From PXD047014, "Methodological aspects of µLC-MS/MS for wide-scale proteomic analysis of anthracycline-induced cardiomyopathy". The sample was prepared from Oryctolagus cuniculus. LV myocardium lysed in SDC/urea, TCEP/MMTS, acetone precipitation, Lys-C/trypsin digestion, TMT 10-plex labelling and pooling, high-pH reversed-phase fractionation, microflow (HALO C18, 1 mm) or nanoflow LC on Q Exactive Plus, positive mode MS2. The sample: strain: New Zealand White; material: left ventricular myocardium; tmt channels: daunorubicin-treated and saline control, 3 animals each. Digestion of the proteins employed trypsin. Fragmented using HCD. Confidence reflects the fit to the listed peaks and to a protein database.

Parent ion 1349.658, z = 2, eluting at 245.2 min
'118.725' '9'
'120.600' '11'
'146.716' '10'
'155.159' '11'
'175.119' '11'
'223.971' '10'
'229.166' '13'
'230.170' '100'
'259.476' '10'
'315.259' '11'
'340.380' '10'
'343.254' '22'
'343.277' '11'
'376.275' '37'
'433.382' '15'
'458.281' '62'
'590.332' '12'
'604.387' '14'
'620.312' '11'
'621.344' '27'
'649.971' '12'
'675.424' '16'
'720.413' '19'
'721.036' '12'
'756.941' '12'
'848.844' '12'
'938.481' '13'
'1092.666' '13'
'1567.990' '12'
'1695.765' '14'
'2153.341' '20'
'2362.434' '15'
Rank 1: [TMT6plex]-LDYVSMMC[Methylthio]NEQAYSLAVEK[TMT6plex]
Confidence: 0.90
Not ruled out: -
Modified residues: a TMT 6/10/11-plex tag on the N-terminus, methylthio (MMTS) blocking on C8 and a TMT 6/10/11-plex tag on K19
Formula: C111[13C]8H190N24[15N]2O36S4
Bonds covered: 8 of 18
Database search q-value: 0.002
Protein: NADH dehydrogenase [ubiquinone] iron-sulfur protein 2, mitochondrial (NDUFS2, G1T5J9)
Species: Oryctolagus cuniculus
Observed mass: 2697.301 Da
Residues the ladder does not order: S5-M6, M7-L15, V17-E18
Fragment ions: 230.170 [whole tag], 315.259 [a(1)], 343.254 [b(1)], 376.275 [y(1)], 458.281 [b(2)], 604.387 [y(3)], 621.344 [b(3)], 675.424 [y(4)], 720.413 [b(4)], 938.481 [b(6)]